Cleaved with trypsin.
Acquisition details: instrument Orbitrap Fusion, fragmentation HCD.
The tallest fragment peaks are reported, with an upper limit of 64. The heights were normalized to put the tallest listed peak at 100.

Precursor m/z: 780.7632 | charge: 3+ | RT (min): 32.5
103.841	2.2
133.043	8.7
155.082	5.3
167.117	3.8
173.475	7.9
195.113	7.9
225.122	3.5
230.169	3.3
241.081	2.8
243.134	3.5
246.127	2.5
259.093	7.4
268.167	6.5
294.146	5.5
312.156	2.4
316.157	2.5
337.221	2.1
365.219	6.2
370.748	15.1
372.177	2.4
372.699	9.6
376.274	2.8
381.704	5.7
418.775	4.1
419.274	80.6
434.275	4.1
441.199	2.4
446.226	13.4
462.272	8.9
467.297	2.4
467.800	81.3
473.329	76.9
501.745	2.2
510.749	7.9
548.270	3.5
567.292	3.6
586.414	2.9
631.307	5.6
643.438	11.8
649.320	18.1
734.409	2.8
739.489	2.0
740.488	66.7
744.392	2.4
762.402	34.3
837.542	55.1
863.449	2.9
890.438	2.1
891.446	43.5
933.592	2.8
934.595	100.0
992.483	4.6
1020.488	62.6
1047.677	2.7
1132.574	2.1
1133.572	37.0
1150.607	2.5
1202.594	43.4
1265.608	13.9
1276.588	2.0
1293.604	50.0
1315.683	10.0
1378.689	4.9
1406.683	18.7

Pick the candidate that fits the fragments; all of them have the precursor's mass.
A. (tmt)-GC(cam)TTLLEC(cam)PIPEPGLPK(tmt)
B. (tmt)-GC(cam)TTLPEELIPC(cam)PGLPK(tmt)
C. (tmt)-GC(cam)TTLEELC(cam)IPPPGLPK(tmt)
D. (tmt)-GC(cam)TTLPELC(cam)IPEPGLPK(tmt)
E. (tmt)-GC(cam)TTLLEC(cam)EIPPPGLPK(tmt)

C, sequence (tmt)-GC(cam)TTLEELC(cam)IPPPGLPK(tmt). Count of matched b and y ions: 9 for A, 9 for B, 19 for C, 9 for D and 16 for E.

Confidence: 99%
What each peak is:
y1+	376.274
y2+	473.329
y3+	586.414
y4+	643.438
y5+	740.488
y5++	370.748
y6+	837.542
y6++	419.274
y7+	934.595
y7++	467.800
y8+	1047.677
b3+	548.270
b4+	649.320
b5+	762.402
b6+	891.446
b7+	1020.488
b8+	1133.572
b9+	1293.604
b10+	1406.683
b4-H2O+	631.307
b5-H2O+	744.392
a5+	734.409
a6+	863.449
a9+	1265.608
a10+	1378.689
int(PG)	155.082
int(PP-CO)	167.117
int(PP)	195.113
int(LE-H2O)	225.122
int(EE-H2O)	241.081
int(LE)	243.134
int(EE)	259.093
int(PGL)	268.167
int(PPGL)	365.219
int(LEE)	372.177
int(PPPGL)	462.272
imm(C(cam))	133.043
tag ion	230.169